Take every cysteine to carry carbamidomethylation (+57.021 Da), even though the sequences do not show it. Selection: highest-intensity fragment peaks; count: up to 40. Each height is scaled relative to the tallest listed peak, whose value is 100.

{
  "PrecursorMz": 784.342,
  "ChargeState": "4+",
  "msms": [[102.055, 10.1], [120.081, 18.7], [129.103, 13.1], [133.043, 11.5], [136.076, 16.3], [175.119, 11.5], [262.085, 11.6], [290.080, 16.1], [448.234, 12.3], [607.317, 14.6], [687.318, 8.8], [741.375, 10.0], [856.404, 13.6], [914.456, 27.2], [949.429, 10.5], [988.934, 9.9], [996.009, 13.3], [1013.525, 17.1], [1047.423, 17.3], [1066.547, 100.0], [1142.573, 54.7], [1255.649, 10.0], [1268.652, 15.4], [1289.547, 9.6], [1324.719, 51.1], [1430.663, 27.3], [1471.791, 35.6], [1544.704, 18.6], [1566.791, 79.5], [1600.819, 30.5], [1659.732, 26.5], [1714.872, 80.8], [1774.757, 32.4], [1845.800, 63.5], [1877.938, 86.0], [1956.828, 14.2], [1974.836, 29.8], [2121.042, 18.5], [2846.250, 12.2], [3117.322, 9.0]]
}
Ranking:
#1 CEDCGKPLSIEADDNGCFPLDGHVLCR (0.99)
PTMs: only the fixed ones
Chemical formula: C128H200N38O46S4
Cleavages seen: 15 of 26
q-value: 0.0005
Species: Homo sapiens
Neutral mass: 3133.339 Da
Fragment annotation:
y9 1066.55
y16 1845.80
y15 1774.76
y17 1974.84
y12 1430.66
y14 1659.73
imm(F) 120.08
y13 1544.70
b9 1047.42
b2 290.08
y10(2+) 607.32
y17-18 1956.83
y7 856.40
y3 448.23
a2 262.09
y1 175.12
a1 133.04
imm(E) 102.06
y6 741.38
b11 1289.55
y11(2+) 687.32

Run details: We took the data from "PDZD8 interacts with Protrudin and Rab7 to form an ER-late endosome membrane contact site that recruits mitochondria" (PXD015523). Sample from Homo sapiens. Digestion: trypsin. Measured on Q Exactive Plus. Multiply charged fragments may be listed at their singly charged m/z, since the data were charge-deconvoluted.